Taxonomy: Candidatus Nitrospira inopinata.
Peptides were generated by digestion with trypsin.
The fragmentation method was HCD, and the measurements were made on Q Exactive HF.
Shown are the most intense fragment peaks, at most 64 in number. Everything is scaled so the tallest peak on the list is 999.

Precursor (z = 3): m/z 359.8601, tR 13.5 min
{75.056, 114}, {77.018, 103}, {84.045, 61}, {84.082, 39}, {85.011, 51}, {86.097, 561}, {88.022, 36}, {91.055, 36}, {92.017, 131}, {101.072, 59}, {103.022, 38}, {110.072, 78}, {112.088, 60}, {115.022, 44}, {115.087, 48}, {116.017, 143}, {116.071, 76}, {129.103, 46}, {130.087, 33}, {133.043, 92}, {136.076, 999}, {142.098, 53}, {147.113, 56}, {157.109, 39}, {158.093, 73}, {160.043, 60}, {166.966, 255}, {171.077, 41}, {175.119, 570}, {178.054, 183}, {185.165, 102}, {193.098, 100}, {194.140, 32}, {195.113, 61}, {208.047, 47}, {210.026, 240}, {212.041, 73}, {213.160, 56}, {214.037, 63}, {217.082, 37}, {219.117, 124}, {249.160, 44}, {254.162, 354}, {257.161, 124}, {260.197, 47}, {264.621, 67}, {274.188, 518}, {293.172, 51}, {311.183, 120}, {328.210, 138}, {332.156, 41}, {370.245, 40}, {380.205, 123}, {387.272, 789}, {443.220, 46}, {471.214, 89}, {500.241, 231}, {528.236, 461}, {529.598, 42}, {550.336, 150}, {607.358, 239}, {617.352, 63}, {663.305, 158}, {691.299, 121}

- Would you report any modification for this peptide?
  Yes, list carbamidomethylation on C4.

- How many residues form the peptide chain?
  Its length is 9 residues.

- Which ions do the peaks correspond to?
  y1 +R 175.119, y2 +V 274.188, y3 +I 387.272, y3^2 194.140, y4 +Y 550.336, y5 +G 607.358, b2 +RP 254.162, b3 +G 311.183, b4 +C(cam) 471.214, b5 +G 528.236, b5^2 264.621, b6 +Y 691.299, y1-H2O 157.109, y1-NH3 158.093, y2-NH3 257.161, y3-NH3 370.245, b3-H2O 293.172, b8-H2O^2 443.220, a5 500.241, a6 663.305, IV-CO internal 185.165, IV internal 213.160, imm L/I 86.097, imm R-NH3 112.088, imm C(cam) 133.043, imm Y 136.076

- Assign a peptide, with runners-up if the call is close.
  RPGC(cam)GYIVR
Assignment confidence: firm

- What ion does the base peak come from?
  The ion imm Y gives the peak at m/z 136.076; it corresponds to the immonium ion of tyrosine.

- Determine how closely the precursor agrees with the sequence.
  The error is +3.3 ppm, given a calculated m/z of 359.8589.